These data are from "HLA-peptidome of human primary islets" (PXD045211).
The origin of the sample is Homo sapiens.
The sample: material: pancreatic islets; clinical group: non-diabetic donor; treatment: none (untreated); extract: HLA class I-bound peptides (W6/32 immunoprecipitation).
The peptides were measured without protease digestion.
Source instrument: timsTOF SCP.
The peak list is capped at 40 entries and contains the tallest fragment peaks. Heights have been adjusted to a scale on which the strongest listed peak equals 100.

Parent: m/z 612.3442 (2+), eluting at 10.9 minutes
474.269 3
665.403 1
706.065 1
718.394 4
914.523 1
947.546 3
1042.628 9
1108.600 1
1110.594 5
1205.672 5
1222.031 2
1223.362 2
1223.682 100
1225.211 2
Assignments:
ion	m/z
y6	718.39
y8	947.55
y8++	474.27
y9	1110.59
b8	914.52
b9	1042.63
prec	1223.68
Match: LYTKHGTLKY (99%)
Elemental formula: C58H90N14O15 | Error: +2.3 ppm | Matched intensity: 90% | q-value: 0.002 | Order not shown by the fragments: T3-K4, H5-L8